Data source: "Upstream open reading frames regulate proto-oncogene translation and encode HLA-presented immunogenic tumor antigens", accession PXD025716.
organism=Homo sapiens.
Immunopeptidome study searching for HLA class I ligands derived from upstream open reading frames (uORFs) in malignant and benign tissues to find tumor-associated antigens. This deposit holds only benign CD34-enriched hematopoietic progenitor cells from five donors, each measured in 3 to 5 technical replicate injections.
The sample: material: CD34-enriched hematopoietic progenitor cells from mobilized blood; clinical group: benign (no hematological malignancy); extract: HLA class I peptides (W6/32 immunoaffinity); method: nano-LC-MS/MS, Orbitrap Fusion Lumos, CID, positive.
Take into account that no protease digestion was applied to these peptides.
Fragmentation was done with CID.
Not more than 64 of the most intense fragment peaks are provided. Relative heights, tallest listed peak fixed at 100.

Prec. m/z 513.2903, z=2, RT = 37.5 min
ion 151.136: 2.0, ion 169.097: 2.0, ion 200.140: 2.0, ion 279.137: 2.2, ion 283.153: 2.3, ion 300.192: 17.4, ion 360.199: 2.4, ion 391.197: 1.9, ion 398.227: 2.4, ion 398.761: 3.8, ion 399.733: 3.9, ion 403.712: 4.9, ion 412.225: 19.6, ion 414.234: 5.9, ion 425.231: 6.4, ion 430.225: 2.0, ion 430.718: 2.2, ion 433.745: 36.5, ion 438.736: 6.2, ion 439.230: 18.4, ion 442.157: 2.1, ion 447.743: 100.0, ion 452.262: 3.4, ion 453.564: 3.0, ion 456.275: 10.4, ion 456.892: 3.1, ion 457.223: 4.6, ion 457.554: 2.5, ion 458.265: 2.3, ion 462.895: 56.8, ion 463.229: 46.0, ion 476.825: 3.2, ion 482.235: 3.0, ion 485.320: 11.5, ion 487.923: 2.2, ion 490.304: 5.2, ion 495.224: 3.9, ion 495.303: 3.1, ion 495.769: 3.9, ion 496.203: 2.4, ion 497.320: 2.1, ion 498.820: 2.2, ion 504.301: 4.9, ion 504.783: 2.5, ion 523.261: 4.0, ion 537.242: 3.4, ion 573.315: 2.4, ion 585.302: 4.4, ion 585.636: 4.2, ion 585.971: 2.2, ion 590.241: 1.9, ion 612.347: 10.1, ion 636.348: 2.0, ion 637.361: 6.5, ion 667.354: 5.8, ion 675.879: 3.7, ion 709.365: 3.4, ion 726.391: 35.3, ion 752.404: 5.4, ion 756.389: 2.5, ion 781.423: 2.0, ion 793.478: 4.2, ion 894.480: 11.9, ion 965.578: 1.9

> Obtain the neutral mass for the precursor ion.
Taking the proton mass 1.00728 off the m/z and then multiplying by 2 gives 1024.566 Da.

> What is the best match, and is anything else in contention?
1. LRNIDNPAL (0.99)

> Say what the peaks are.
169.097 → int(PA)
300.192 → y3
403.712 → b7-NH3++
412.225 → b7++
414.234 → y4
438.736 → b8-H2O++
439.230 → b8-NH3++
447.743 → b8++
497.320 → b4
612.347 → b5
709.365 → b6-NH3
726.391 → b6
756.389 → y7
894.480 → b8

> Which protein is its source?
WD repeat-containing protein 1 (WDR1, O75083), residues 42 to 50.

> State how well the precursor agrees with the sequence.
By calculation the m/z is 513.2905, which means an error of -0.5 ppm.

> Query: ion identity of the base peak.
m/z 447.743 is b8++: the first 8 residues (LRNIDNPA), charge 2+.

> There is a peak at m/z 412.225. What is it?
The ion b7++ accounts for m/z 412.225: the first 7 residues (LRNIDNP), charge 2+.